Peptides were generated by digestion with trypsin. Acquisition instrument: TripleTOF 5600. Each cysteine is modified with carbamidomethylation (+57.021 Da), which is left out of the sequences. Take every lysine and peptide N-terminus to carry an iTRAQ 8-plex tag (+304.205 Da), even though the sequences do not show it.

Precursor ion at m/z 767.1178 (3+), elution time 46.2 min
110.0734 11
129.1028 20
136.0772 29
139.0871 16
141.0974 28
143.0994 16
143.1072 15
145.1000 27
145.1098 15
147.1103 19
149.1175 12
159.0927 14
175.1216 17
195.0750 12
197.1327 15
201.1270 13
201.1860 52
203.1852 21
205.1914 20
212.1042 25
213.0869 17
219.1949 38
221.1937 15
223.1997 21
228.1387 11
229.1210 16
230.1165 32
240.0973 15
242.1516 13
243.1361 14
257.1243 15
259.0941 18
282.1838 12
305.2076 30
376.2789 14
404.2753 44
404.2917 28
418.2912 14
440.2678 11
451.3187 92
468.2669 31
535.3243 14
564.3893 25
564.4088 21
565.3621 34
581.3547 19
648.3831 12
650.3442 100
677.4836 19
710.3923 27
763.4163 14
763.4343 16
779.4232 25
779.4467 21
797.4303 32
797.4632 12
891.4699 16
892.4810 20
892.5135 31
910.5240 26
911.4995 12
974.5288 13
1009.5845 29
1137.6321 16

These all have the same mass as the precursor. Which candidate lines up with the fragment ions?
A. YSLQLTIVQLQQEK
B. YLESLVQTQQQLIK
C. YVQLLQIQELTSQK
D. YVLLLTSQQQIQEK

Best fit: B
Matched b and y ion counts: 2 for A, 10 for B, 4 for C and 2 for D.

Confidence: high, 99%
Labelled peaks:
m/z 136.0772: imm(Y)
m/z 451.3187: y1
m/z 468.2669: b1
m/z 564.4088: y2
m/z 581.3547: b2
m/z 677.4836: y3
m/z 710.3923: b3
m/z 779.4232: b4-18
m/z 797.4303: b4
m/z 892.5135: b5-18
m/z 910.5240: b5
m/z 1009.5845: b6
m/z 1137.6321: b7